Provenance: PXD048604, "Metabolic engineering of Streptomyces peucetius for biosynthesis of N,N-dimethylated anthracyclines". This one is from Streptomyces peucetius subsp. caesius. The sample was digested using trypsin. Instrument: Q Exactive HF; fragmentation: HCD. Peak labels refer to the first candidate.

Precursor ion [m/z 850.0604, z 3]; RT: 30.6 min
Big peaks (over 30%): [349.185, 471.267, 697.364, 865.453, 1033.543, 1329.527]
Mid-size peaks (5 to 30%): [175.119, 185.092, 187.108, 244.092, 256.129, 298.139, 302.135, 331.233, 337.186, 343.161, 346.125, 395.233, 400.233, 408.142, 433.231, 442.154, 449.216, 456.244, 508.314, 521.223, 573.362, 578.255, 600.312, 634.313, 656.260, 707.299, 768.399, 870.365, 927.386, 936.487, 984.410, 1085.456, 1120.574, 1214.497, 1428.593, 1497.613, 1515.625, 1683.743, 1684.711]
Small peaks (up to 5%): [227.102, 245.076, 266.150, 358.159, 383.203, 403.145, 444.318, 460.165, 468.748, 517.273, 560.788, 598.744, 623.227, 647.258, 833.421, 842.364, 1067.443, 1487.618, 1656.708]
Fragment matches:
175.119	y1+
400.233	y3+
471.267	y4+
600.312	y5+
697.364	y6+
349.185	y6++
768.399	y7+
865.453	y8+
433.231	y8++
936.487	y9+
468.748	y9++
1033.543	y10+
517.273	y10++
1120.574	y11+
560.788	y11++
449.216	b3+
578.255	b4+
707.299	b5+
870.365	b6+
927.386	b7+
984.410	b8+
1085.456	b9+
1214.497	b10+
1329.527	b11+
1428.593	b12+
1515.625	b13+
842.364	b15++
383.203	y3-NH3+
1067.443	b9-H2O+
598.744	b10-H2O++
656.260	b11-H2O++
1497.613	b13-H2O+
185.092	internal SP
187.108	internal VS
227.102	internal PE
245.076	internal ED
256.129	internal SPA
266.150	internal PAP
298.139	internal APE
302.135	internal DVS
337.186	internal PAPA
346.125	internal TED
403.145	internal GTED
Assignment: RYEEEYGGTEDVSPAPAPEAPQR (prob. 99%)
Modified residues: none
Chemical formula: C109H162N30O41
Theoretical neutral mass: 2547.1514 Da
Precursor mass error: +3.1 ppm
Bonds covered: 19 of 22